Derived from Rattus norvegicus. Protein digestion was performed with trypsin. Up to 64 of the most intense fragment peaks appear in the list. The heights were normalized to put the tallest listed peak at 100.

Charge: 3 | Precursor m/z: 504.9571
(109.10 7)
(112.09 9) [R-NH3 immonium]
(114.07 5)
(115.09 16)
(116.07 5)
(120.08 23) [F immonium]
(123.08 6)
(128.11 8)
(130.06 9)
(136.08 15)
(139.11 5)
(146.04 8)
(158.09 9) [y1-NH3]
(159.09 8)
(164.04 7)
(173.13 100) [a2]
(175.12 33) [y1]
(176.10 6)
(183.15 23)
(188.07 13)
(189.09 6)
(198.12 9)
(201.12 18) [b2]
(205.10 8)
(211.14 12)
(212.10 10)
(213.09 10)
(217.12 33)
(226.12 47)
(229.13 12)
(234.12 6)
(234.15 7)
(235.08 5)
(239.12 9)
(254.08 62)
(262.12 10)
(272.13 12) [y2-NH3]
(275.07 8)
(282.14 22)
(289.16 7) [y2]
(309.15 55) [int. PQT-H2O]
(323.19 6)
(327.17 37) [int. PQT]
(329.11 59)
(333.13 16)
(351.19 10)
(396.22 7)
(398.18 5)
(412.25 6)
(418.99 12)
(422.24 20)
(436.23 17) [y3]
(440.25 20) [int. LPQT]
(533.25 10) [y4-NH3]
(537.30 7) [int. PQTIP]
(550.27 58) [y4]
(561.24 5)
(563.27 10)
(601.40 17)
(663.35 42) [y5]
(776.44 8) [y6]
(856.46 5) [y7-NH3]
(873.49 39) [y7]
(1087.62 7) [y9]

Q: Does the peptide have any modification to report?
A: None to report.

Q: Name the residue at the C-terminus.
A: Arginine, i.e. R.

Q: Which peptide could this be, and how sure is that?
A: SLPQTIPLLNFNR
Confidence: 99%

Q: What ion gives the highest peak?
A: Peak at m/z 173.13, assigned a2: the first 2 residues (SL), charge 1+, minus CO.